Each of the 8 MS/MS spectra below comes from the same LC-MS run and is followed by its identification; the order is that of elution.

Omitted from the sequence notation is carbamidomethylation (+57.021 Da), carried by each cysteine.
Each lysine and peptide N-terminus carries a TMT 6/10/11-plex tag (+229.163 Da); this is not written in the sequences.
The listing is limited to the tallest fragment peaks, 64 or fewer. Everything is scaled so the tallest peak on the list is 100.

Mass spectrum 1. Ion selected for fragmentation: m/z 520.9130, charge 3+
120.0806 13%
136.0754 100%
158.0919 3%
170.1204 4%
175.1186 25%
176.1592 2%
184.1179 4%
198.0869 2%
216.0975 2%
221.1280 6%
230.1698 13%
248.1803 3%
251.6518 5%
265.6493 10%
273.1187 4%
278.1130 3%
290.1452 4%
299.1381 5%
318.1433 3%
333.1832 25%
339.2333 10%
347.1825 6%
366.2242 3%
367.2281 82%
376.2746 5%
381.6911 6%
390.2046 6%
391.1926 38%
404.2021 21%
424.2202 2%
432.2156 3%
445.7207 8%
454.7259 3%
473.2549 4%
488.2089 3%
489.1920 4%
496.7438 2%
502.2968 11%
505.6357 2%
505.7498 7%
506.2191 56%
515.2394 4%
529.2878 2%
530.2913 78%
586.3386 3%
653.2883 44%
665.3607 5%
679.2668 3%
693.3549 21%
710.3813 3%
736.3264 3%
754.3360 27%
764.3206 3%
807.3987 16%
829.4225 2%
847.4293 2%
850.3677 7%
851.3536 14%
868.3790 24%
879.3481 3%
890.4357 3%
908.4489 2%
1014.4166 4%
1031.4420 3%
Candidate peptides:
1. HYYNTFDTDR (0.99)
Peak assignments: 175.1186 = y1, 290.1452 = y2, 391.1926 = y3, 506.2191 = y4, 653.2883 = y5, 754.3360 = y6, 868.3790 = y7, 1031.4420 = y8, 367.2281 = b1, 184.1179 = b1++, 530.2913 = b2, 265.6493 = b2++, 693.3549 = b3, 347.1825 = b3++, 807.3987 = b4, 404.2021 = b4++, 908.4489 = b5, 454.7259 = b5++, 158.0919 = y1-NH3, 273.1187 = y2-NH3, 488.2089 = y4-H2O, 489.1920 = y4-NH3, 318.1433 = y5-H2O++, 736.3264 = y6-H2O, 850.3677 = y7-H2O, 851.3536 = y7-NH3, 1014.4166 = y8-NH3, 890.4357 = b5-H2O, 445.7207 = b5-H2O++, 339.2333 = a1, 502.2968 = a2, 665.3607 = a3, 515.2394 = prec-NH3+++, 198.0869 = int NT-H2O, 216.0975 = int NT, 278.1130 = int YN, 120.0806 = imm F, 136.0754 = imm Y, 230.1698 = whole tag

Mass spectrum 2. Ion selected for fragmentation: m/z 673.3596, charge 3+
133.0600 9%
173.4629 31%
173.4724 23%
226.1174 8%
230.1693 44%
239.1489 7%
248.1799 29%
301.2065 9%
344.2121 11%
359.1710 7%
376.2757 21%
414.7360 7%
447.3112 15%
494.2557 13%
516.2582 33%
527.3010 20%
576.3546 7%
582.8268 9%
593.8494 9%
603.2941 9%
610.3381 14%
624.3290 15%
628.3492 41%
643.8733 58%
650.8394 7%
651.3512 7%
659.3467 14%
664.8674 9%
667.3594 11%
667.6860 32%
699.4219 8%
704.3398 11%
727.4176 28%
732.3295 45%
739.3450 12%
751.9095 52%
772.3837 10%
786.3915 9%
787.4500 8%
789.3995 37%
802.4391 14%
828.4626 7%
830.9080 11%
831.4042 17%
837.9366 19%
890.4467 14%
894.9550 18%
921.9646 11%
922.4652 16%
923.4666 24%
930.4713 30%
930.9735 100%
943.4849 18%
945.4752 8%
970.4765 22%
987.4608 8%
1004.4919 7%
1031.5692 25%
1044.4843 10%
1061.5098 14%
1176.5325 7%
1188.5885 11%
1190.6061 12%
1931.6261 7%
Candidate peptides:
1. NGDSEVRPFNPEAK (0.99)
Peak assignments: 376.2757 = y1, 447.3112 = y2, 576.3546 = y3, 787.4500 = y5, 1031.5692 = y7, 643.8733 = y9++, 751.9095 = y11++, 837.9366 = y13++, 344.2121 = b1, 516.2582 = b3, 603.2941 = b4, 732.3295 = b5, 831.4042 = b6, 494.2557 = b7++, 786.3915 = b12++, 970.4765 = b7-NH3, 704.3398 = a5, 667.3594 = prec-H2O+++, 667.6860 = prec-NH3+++, 359.1710 = int PFN, 230.1693 = whole tag

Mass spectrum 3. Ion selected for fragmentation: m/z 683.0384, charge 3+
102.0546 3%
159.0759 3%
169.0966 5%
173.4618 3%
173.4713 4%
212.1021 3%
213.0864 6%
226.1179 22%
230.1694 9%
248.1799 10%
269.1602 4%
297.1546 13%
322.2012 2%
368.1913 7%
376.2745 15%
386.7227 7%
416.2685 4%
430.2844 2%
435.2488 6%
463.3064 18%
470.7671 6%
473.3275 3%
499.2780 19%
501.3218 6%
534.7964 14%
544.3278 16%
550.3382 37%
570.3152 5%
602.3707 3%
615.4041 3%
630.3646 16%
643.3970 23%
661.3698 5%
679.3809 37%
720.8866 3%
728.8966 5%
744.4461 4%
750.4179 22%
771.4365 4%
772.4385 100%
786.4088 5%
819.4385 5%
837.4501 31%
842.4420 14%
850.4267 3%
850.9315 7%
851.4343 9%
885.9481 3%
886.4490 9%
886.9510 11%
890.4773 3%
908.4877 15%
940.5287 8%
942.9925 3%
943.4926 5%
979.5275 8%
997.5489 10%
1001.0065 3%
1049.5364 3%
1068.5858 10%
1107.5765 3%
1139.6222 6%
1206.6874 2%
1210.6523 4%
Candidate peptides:
1. SVQVEPAGAAASAESSK (0.99)
Peak assignments: 376.2745 = y1, 463.3064 = y2, 550.3382 = y3, 679.3809 = y4, 750.4179 = y5, 837.4501 = y6, 908.4877 = y7, 979.5275 = y8, 1107.5765 = y10, 416.2685 = b2, 544.3278 = b3, 643.3970 = b4, 772.4385 = b5, 940.5287 = b7, 997.5489 = b8, 1068.5858 = b9, 1139.6222 = b10, 1210.6523 = b11, 661.3698 = y4-H2O, 819.4385 = y6-H2O, 890.4773 = y7-H2O, 615.4041 = a4, 744.4461 = a5, 159.0759 = int AS, 169.0966 = int PA, 226.1179 = int PAG, 297.1546 = int PAGA, 368.1913 = int PAGAA, 102.0546 = imm E, 230.1694 = whole tag

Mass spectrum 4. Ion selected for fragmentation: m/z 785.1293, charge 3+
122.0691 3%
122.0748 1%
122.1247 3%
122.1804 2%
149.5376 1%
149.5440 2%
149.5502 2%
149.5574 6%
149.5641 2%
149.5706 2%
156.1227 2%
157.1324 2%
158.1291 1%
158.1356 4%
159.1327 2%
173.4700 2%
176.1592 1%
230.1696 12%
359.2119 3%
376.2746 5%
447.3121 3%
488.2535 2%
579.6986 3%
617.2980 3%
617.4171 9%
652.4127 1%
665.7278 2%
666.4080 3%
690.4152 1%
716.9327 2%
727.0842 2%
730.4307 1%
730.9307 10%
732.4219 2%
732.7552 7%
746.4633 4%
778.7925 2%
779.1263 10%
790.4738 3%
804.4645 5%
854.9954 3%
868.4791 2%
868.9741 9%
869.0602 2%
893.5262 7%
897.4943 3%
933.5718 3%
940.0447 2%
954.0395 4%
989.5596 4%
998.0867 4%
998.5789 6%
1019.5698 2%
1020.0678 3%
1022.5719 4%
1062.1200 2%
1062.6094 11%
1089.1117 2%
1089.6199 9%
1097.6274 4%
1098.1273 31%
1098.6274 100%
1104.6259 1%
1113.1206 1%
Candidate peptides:
1. EEEKKEFEGLAK (0.99)
Peak assignments: 376.2746 = y1, 447.3121 = y2, 617.4171 = y4, 746.4633 = y5, 893.5262 = y6, 1022.5719 = y7, 690.4152 = y8++, 579.6986 = y9+++, 933.5718 = y10++, 998.0867 = y11++, 665.7278 = y11+++, 359.2119 = b1, 488.2535 = b2, 617.2980 = b3, 666.4080 = b5++, 730.9307 = b6++, 804.4645 = b7++, 897.4943 = b9++, 954.0395 = b10++, 989.5596 = b11++, 779.1263 = prec-H2O+++, 230.1696 = whole tag

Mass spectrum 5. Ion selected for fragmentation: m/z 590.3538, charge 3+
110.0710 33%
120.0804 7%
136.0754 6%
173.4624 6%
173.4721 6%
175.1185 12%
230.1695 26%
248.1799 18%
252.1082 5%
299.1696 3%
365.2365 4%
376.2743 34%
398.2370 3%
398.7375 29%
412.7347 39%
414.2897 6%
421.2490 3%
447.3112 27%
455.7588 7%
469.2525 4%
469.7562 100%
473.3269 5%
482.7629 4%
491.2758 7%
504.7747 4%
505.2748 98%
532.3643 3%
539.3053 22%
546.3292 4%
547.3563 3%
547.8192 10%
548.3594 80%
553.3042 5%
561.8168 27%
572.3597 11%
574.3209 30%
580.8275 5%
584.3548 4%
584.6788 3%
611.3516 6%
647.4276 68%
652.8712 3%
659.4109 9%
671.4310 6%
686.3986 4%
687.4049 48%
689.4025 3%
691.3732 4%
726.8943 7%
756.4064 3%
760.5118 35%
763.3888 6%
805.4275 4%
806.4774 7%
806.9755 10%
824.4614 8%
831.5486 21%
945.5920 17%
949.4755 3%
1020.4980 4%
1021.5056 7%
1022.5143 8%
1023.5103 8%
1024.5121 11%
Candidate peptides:
1. ALCLHNALVTAK (0.99)
Peak assignments: 376.2743 = y1, 447.3112 = y2, 548.3594 = y3, 647.4276 = y4, 760.5118 = y5, 831.5486 = y6, 945.5920 = y7, 414.2897 = b2, 574.3209 = b3, 687.4049 = b4, 824.4614 = b5, 412.7347 = b5++, 469.7562 = b6++, 505.2748 = b7++, 561.8168 = b8++, 611.3516 = b9++, 553.3042 = b8-NH3++, 652.8712 = b10-H2O++, 546.3292 = a3, 659.4109 = a4, 584.3548 = prec-H2O+++, 584.6788 = prec-NH3+++, 252.1082 = int HN, 299.1696 = int NAL, 398.2370 = int NALV, 110.0710 = imm H, 230.1695 = whole tag

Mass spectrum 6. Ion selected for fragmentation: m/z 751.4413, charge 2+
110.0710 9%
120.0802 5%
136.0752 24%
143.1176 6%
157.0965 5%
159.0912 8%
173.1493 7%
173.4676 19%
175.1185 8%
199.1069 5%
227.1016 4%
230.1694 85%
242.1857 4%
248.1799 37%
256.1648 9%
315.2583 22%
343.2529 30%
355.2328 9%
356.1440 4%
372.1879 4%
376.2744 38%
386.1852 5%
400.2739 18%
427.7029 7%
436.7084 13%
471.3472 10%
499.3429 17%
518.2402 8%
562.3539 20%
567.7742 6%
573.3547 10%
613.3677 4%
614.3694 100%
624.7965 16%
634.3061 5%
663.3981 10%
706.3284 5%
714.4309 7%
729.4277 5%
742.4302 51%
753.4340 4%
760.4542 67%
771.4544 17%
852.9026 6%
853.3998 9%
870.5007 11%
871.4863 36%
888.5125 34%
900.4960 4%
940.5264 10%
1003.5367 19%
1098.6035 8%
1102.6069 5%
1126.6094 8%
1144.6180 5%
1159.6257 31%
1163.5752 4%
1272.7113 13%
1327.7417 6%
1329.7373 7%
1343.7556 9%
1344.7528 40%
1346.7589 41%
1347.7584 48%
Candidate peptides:
1. IGVDQPTWK (0.99)
Peak assignments: 376.2744 = y1, 562.3539 = y2, 663.3981 = y3, 760.4542 = y4, 888.5125 = y5, 1003.5367 = y6, 1102.6069 = y7, 1159.6257 = y8, 343.2529 = b1, 400.2739 = b2, 499.3429 = b3, 614.3694 = b4, 742.4302 = b5, 940.5264 = b7, 1126.6094 = b8, 870.5007 = y5-H2O, 871.4863 = y5-NH3, 315.2583 = a1, 471.3472 = a3, 714.4309 = a5, 157.0965 = int GV, 199.1069 = int PT, 159.0912 = imm W, 230.1694 = whole tag

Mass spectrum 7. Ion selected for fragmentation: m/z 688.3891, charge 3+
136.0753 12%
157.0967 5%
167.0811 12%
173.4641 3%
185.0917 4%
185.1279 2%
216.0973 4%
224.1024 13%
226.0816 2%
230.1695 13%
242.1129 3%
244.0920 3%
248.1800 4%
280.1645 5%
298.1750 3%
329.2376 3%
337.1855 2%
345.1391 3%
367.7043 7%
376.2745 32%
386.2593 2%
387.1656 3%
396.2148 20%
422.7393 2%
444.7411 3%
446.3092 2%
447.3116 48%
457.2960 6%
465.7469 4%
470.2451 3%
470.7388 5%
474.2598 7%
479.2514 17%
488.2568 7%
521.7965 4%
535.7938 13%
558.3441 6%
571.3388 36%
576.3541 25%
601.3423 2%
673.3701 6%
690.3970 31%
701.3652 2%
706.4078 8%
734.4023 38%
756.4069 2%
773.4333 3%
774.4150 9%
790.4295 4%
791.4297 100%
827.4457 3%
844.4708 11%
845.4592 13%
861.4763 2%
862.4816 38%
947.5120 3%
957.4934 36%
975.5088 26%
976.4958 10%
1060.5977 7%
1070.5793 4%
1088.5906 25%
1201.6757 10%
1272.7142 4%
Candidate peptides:
1. VGANYGPSLLATNEAK (0.99)
Peak assignments: 376.2745 = y1, 447.3116 = y2, 576.3541 = y3, 690.3970 = y4, 862.4816 = y6, 329.2376 = b1, 386.2593 = b2, 457.2960 = b3, 571.3388 = b4, 734.4023 = b5, 791.4297 = b6, 975.5088 = b8, 1088.5906 = b9, 1201.6757 = b10, 1272.7142 = b11, 558.3441 = y3-H2O, 280.1645 = y3-NH3++, 673.3701 = y4-NH3, 337.1855 = y4-NH3++, 773.4333 = y5-H2O, 774.4150 = y5-NH3, 844.4708 = y6-H2O, 845.4592 = y6-NH3, 422.7393 = y6-H2O++, 957.4934 = b8-H2O, 1070.5793 = b9-H2O, 706.4078 = a5, 947.5120 = a8, 1060.5977 = a9, 157.0967 = int PS-CO, 167.0811 = int PS-H2O, 185.0917 = int PS, 185.1279 = int LA, 216.0973 = int TN, 224.1024 = int GPS-H2O, 226.0816 = int NE-H2O, 242.1129 = int GPS, 244.0920 = int NE, 298.1750 = int PSL, 345.1391 = int TNE, 136.0753 = imm Y, 230.1695 = whole tag

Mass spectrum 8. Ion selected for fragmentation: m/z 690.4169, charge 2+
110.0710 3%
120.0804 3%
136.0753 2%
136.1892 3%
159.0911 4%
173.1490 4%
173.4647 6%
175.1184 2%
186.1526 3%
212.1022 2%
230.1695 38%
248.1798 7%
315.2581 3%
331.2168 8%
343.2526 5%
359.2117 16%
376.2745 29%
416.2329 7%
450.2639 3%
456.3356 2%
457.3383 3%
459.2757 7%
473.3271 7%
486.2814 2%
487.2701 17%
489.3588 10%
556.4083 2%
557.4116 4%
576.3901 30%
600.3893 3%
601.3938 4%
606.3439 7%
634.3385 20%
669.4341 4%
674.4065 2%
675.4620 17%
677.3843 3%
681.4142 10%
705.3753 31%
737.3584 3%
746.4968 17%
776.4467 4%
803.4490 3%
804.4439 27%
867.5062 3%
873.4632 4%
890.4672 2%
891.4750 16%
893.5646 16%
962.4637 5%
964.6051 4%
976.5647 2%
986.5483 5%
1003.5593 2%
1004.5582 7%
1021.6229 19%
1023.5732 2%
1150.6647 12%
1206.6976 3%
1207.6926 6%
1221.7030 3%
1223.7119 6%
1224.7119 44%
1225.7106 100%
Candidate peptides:
1. EGAFAVSLK (0.99)
Peak assignments: 376.2745 = y1, 489.3588 = y2, 576.3901 = y3, 675.4620 = y4, 746.4968 = y5, 893.5646 = y6, 964.6051 = y7, 1021.6229 = y8, 359.2117 = b1, 416.2329 = b2, 487.2701 = b3, 634.3385 = b4, 705.3753 = b5, 804.4439 = b6, 891.4750 = b7, 1004.5582 = b8, 873.4632 = b7-H2O, 986.5483 = b8-H2O, 331.2168 = a1, 459.2757 = a3, 606.3439 = a4, 677.3843 = a5, 776.4467 = a6, 976.5647 = a8, 681.4142 = prec-H2O++, 120.0804 = imm F, 230.1695 = whole tag

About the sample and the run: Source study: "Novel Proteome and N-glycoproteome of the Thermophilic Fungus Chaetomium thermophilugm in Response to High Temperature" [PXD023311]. The sample analysed here came from Thermochaetoides thermophila. Recorded for this sample: strain: CGMCC 3.17990; material: mycelium; medium: CCM medium; time: 3 days growth; temperature: 30, 50 and 55 °C mixed in one TMT set; fraction: 11. Enzyme used for proteolysis: trypsin. Instrument and fragmentation method: Q Exactive Plus, HCD.